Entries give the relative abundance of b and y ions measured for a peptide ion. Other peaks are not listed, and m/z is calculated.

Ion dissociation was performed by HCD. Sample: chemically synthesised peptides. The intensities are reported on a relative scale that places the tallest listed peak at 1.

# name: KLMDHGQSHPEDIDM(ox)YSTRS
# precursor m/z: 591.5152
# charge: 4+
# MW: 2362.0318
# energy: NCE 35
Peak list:
106.050 / 0.049 [y(1)]
242.186 / 0.022 [b(2)]
262.151 / 0.040 [y(2)]
307.151 / 0.040 [y(5)^2+]
313.160 / 0.023 [b(5)^2+]
363.199 / 0.264 [y(3)]
380.668 / 0.032 [y(6)^2+]
450.231 / 1.000 [y(4)]
459.207 / 0.124 [b(12)^3+]
488.254 / 0.078 [b(4)]
517.745 / 0.117 [b(9)^2+]
535.244 / 0.176 [b(14)^3+]
584.256 / 0.027 [b(15)^3+]
613.294 / 0.781 [y(5)]
625.313 / 0.062 [b(5)]
630.793 / 0.065 [b(11)^2+]
665.285 / 0.026 [y(11)^2+]
688.307 / 0.329 [b(12)^2+]
744.849 / 0.079 [b(13)^2+]
760.329 / 0.064 [y(6)]
802.362 / 0.491 [b(14)^2+]
875.356 / 0.054 [y(7)]
875.880 / 0.090 [b(15)^2+]
1034.484 / 0.107 [b(9)]
END

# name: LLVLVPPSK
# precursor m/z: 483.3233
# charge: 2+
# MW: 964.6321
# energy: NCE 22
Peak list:
147.113 / 0.011 [y(1)]
227.175 / 0.878 [b(2)]
326.244 / 0.307 [b(3)]
331.198 / 0.016 [y(3)]
370.239 / 0.229 [y(7)^2+]
426.781 / 0.049 [y(8)^2+]
428.250 / 0.574 [y(4)]
439.328 / 0.142 [b(4)]
527.319 / 0.323 [y(5)]
538.396 / 0.147 [b(5)]
640.403 / 0.538 [y(6)]
739.471 / 1.000 [y(7)]
852.555 / 0.031 [y(8)]
END

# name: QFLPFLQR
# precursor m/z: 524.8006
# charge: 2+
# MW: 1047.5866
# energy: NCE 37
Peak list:
175.119 / 0.121 [y(1)]
276.134 / 0.104 [b(2)]
282.169 / 0.002 [y(4)^2+]
303.178 / 0.045 [y(2)]
330.695 / 0.143 [y(5)^2+]
387.237 / 0.001 [y(6)^2+]
389.218 / 0.074 [b(3)]
416.262 / 0.126 [y(3)]
486.271 / 0.028 [b(4)]
563.330 / 0.183 [y(4)]
660.383 / 1.000 [y(5)]
773.467 / 0.247 [y(6)]
920.535 / 0.040 [y(7)]
END

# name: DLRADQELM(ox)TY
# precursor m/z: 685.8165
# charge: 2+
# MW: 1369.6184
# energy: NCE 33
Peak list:
182.081 / 0.328 [y(1)]
229.118 / 0.018 [b(2)]
283.129 / 0.477 [y(2)]
350.175 / 0.033 [b(6)^2+]
385.219 / 0.073 [b(3)]
414.696 / 0.131 [b(7)^2+]
430.164 / 0.077 [y(3)]
456.257 / 0.074 [b(4)]
471.238 / 0.059 [b(8)^2+]
543.248 / 0.005 [y(4)]
544.756 / 0.024 [b(9)^2+]
571.283 / 0.285 [b(5)]
595.280 / 0.010 [b(10)^2+]
699.342 / 0.212 [b(6)]
828.385 / 1.000 [b(7)]
941.469 / 0.672 [b(8)]
1088.504 / 0.240 [b(9)]
1189.552 / 0.020 [b(10)]
END

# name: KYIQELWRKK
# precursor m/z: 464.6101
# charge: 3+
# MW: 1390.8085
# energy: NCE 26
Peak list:
147.113 / 0.058 [y(1)]
267.158 / 0.006 [b(4)^2+]
275.208 / 0.011 [y(2)]
292.166 / 0.019 [b(2)]
309.198 / 0.015 [y(4)^2+]
331.679 / 0.009 [b(5)^2+]
365.740 / 0.077 [y(5)^2+]
388.221 / 0.008 [b(6)^2+]
405.250 / 0.012 [b(3)]
430.261 / 0.014 [y(6)^2+]
431.309 / 0.037 [y(3)]
494.290 / 0.079 [y(7)^2+]
533.308 / 0.028 [b(4)]
550.832 / 0.332 [y(8)^2+]
559.311 / 0.017 [b(8)^2+]
617.388 / 0.153 [y(4)]
623.359 / 0.191 [b(9)^2+]
632.364 / 1.000 [y(9)^2+]
662.351 / 0.079 [b(5)]
730.472 / 0.049 [y(5)]
775.435 / 0.015 [b(6)]
859.515 / 0.062 [y(6)]
987.573 / 0.048 [y(7)]
1117.615 / 0.021 [b(8)]
END

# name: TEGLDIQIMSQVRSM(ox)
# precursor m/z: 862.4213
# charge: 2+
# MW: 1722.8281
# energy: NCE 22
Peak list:
166.053 / 0.327 [y(1)]
231.098 / 0.205 [b(2)]
253.085 / 0.334 [y(2)]
288.119 / 0.329 [b(3)]
401.203 / 0.159 [b(4)]
409.186 / 0.516 [y(3)]
508.255 / 0.283 [y(4)]
516.230 / 0.352 [b(5)]
629.314 / 0.233 [b(6)]
636.313 / 0.125 [y(5)]
723.345 / 0.560 [y(6)]
757.373 / 0.254 [b(7)]
854.386 / 1.000 [y(7)]
870.457 / 0.281 [b(8)]
967.470 / 0.176 [y(8)]
1001.497 / 0.129 [b(9)]
1095.529 / 0.190 [y(9)]
END

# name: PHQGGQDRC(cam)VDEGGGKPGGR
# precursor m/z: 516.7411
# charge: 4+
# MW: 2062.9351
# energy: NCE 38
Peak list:
175.119 / 0.041 [y(1)]
193.611 / 0.242 [y(4)^2+]
229.130 / 0.024 [y(8)^3+]
235.119 / 0.439 [b(2)]
257.658 / 0.013 [y(5)^2+]
286.169 / 0.013 [y(6)^2+]
289.162 / 0.112 [y(3)]
314.680 / 0.014 [y(7)^2+]
343.191 / 0.091 [y(8)^2+]
363.178 / 0.037 [b(3)]
386.215 / 1.000 [y(4)]
407.712 / 0.054 [y(9)^2+]
448.886 / 0.016 [y(13)^3+]
465.225 / 0.020 [y(10)^2+]
477.220 / 0.014 [b(5)]
514.310 / 0.027 [y(5)]
518.723 / 0.015 [b(9)^2+]
548.922 / 0.016 [y(16)^3+]
567.929 / 0.055 [y(17)^3+]
568.257 / 0.061 [b(10)^2+]
571.331 / 0.042 [y(6)]
605.279 / 0.088 [b(6)]
610.615 / 0.037 [y(18)^3+]
625.770 / 0.049 [b(11)^2+]
628.353 / 0.046 [y(7)]
656.301 / 0.086 [y(19)^3+]
672.826 / 0.026 [y(13)^2+]
685.374 / 0.085 [y(8)]
690.292 / 0.031 [b(12)^2+]
718.802 / 0.030 [b(13)^2+]
720.306 / 0.016 [b(7)]
747.313 / 0.033 [b(14)^2+]
775.824 / 0.030 [b(15)^2+]
814.417 / 0.039 [y(9)]
822.879 / 0.020 [y(16)^2+]
851.390 / 0.092 [y(17)^2+]
915.419 / 0.022 [y(18)^2+]
929.444 / 0.038 [y(10)]
END

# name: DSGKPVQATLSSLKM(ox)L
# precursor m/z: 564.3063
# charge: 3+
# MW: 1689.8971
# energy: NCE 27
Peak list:
132.102 / 0.436 [y(1)]
203.066 / 0.155 [b(2)]
279.137 / 0.257 [y(2)]
356.685 / 0.290 [b(7)^2+]
388.183 / 0.045 [b(4)]
392.203 / 0.222 [b(8)^2+]
404.236 / 0.035 [y(7)^2+]
407.232 / 0.180 [y(3)]
442.727 / 0.444 [b(9)^2+]
454.760 / 0.043 [y(8)^2+]
499.269 / 0.236 [b(10)^2+]
520.316 / 0.191 [y(4)]
542.785 / 0.130 [b(11)^2+]
584.304 / 0.178 [b(6)]
607.348 / 0.330 [y(5)]
652.368 / 0.054 [y(12)^2+]
694.380 / 1.000 [y(6)]
706.891 / 0.044 [b(14)^2+]
712.362 / 0.201 [b(7)]
744.926 / 0.077 [y(14)^2+]
780.409 / 0.157 [b(15)^2+]
783.400 / 0.265 [b(8)]
788.442 / 0.053 [y(15)^2+]
807.464 / 0.251 [y(7)]
884.447 / 0.287 [b(9)]
908.512 / 0.083 [y(8)]
979.549 / 0.079 [y(9)]
997.531 / 0.069 [b(10)]
END

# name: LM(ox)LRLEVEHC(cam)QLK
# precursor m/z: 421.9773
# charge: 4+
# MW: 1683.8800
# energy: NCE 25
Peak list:
147.113 / 0.123 [y(1)]
229.120 / 0.009 [y(5)^3+]
260.197 / 0.040 [y(2)]
261.127 / 0.032 [b(2)]
265.660 / 0.009 [b(4)^2+]
274.647 / 0.014 [y(4)^2+]
343.176 / 0.068 [y(5)^2+]
379.874 / 0.029 [b(9)^3+]
386.723 / 0.011 [b(6)^2+]
388.255 / 0.027 [y(3)]
407.697 / 0.018 [y(6)^2+]
436.257 / 0.009 [b(7)^2+]
437.899 / 0.054 [y(10)^3+]
457.232 / 0.042 [y(7)^2+]
475.594 / 0.720 [y(11)^3+]
500.778 / 0.020 [b(8)^2+]
521.753 / 0.015 [y(8)^2+]
524.606 / 1.000 [y(12)^3+]
530.312 / 0.009 [b(4)]
548.286 / 0.128 [y(4)]
569.308 / 0.020 [b(9)^2+]
578.295 / 0.017 [y(9)^2+]
649.323 / 0.020 [b(10)^2+]
685.345 / 0.050 [y(5)]
713.352 / 0.073 [b(11)^2+]
772.439 / 0.013 [b(6)]
814.388 / 0.018 [y(6)]
871.507 / 0.012 [b(7)]
END

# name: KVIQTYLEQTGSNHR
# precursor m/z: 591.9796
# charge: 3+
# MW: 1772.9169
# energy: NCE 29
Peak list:
175.119 / 0.252 [y(1)]
228.171 / 0.056 [b(2)]
257.130 / 0.041 [y(4)^2+]
285.641 / 0.154 [y(5)^2+]
312.178 / 0.101 [y(2)]
336.165 / 0.297 [y(6)^2+]
341.255 / 0.102 [b(3)]
400.194 / 0.112 [y(7)^2+]
426.221 / 0.078 [y(3)]
464.715 / 0.111 [y(8)^2+]
488.279 / 0.110 [b(8)^2+]
513.253 / 0.207 [y(4)]
570.274 / 1.000 [y(5)]
570.361 / 0.147 [b(5)]
602.832 / 0.081 [b(10)^2+]
653.313 / 0.285 [y(11)^2+]
671.322 / 0.898 [y(6)]
717.342 / 0.240 [y(12)^2+]
733.424 / 0.346 [b(6)]
773.884 / 0.319 [y(13)^2+]
799.381 / 0.402 [y(7)]
800.410 / 0.260 [b(14)^2+]
823.418 / 0.204 [y(14)^2+]
846.508 / 0.303 [b(7)]
928.423 / 0.239 [y(8)]
975.551 / 0.264 [b(8)]
END

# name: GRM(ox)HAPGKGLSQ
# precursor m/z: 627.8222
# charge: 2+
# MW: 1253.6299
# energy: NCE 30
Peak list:
147.076 / 0.153 [y(1)]
214.130 / 0.072 [b(2)]
234.108 / 0.389 [y(2)]
361.165 / 0.043 [b(3)]
404.214 / 0.042 [y(4)]
426.219 / 0.262 [b(8)^2+]
454.730 / 0.282 [b(9)^2+]
498.224 / 0.305 [b(4)]
511.272 / 0.661 [b(10)^2+]
532.309 / 0.135 [y(5)]
554.788 / 0.558 [b(11)^2+]
569.261 / 1.000 [b(5)]
589.330 / 0.059 [y(6)]
686.383 / 0.898 [y(7)]
723.336 / 0.046 [b(7)]
757.420 / 0.147 [y(8)]
851.430 / 0.172 [b(8)]
1021.536 / 0.100 [b(10)]
END

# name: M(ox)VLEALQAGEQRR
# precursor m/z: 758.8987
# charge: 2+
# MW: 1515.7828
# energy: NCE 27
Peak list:
175.119 / 0.623 [y(1)]
247.111 / 0.255 [b(2)]
360.195 / 0.351 [b(3)]
459.279 / 0.479 [y(3)]
514.783 / 1.000 [y(9)^2+]
560.275 / 0.198 [b(5)]
645.343 / 0.158 [y(5)]
673.359 / 0.211 [b(6)]
801.417 / 0.245 [b(7)]
872.455 / 0.253 [b(8)]
1058.519 / 0.208 [b(10)]
1342.678 / 0.301 [b(12)]
END

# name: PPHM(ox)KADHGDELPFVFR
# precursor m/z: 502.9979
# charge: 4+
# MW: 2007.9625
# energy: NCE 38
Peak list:
175.119 / 0.723 [y(1)]
195.113 / 0.162 [b(2)]
322.187 / 0.376 [y(2)]
333.192 / 0.207 [y(5)^2+]
368.163 / 0.114 [b(10)^3+]
406.208 / 0.040 [y(10)^3+]
411.177 / 0.031 [b(11)^3+]
421.256 / 0.775 [y(3)]
465.716 / 0.046 [b(8)^2+]
551.740 / 0.274 [b(10)^2+]
568.324 / 1.000 [y(4)]
616.262 / 0.413 [b(11)^2+]
665.377 / 0.915 [y(5)]
672.804 / 0.149 [b(12)^2+]
793.366 / 0.035 [b(7)]
907.504 / 0.083 [y(7)]
END

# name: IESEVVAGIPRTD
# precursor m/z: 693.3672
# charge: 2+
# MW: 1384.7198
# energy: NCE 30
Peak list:
134.045 / 0.003 [y(1)]
235.092 / 0.008 [y(2)]
243.134 / 0.521 [b(2)]
330.166 / 0.143 [b(3)]
391.194 / 0.027 [y(3)]
414.732 / 0.005 [y(8)^2+]
459.209 / 0.225 [b(4)]
488.246 / 0.914 [y(4)]
558.277 / 0.167 [b(5)]
601.330 / 0.120 [y(5)]
657.345 / 0.055 [b(6)]
658.352 / 0.912 [y(6)]
728.383 / 0.025 [b(7)]
729.389 / 1.000 [y(7)]
785.404 / 0.046 [b(8)]
828.457 / 0.926 [y(8)]
898.488 / 0.011 [b(9)]
927.526 / 0.246 [y(9)]
1056.568 / 0.068 [y(10)]
1143.600 / 0.363 [y(11)]
1272.643 / 0.048 [y(12)]
END